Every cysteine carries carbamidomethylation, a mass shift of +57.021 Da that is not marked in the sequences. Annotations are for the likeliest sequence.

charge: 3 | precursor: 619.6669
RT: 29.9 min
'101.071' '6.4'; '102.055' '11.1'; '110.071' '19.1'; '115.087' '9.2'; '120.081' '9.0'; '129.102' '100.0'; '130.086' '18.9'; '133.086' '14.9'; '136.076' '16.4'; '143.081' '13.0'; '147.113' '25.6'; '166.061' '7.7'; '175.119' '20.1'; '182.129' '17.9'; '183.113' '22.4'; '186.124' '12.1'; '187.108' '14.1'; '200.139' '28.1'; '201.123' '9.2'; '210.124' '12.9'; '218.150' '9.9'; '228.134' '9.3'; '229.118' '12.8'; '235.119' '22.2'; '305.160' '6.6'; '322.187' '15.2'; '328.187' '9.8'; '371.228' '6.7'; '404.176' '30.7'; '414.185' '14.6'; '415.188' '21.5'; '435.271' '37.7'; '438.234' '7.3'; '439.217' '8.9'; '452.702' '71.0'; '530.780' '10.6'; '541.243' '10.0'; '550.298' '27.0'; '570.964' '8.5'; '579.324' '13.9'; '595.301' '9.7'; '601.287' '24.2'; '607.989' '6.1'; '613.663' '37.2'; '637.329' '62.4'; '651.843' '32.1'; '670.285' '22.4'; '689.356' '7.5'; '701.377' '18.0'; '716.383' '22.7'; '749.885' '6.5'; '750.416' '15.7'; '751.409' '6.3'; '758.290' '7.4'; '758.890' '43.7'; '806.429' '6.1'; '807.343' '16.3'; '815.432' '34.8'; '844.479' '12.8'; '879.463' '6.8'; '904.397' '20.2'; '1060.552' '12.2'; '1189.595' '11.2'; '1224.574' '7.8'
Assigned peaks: 147.113 is y1, 579.324 is y4, 716.383 is y5, 844.479 is y6, 1060.552 is y8, 530.780 is y8^2, 1189.595 is y9, 595.301 is y9^2, 651.843 is y10^2, 701.377 is y11^2, 758.890 is y12^2, 815.432 is y13^2, 228.134 is b2, 129.102 is y1-18, 130.086 is y1-17, 749.885 is y12-18^2, 806.429 is y13-18^2, 210.124 is b2-18, 438.234 is b4-18, 439.217 is b4-17, 101.071 is a1, 200.139 is a2, 613.663 is p-18^3, 328.187 is VID internal, 102.055 is imm E, 110.071 is imm H, 120.081 is imm F
Peptide candidates:
1) QVIDVLETDKHFREK (confidence 99%)
Mods: none
Elemental formula: C82H133N23O26
Theoretical neutral mass: 1855.9792 Da
Precursor mass error: -0.2 ppm
Explained intensity: 45%
Order not shown by the fragments: Q1-V2, T8-D9, F12-E14

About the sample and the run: The sample originates from Homo sapiens. Conditions of this sample: material: right atrium biopsy; clinical group: mitral valve regurgitation; fraction: 11. Cleaved with trypsin. Mass spectrometer Q Exactive, fragmentation HCD.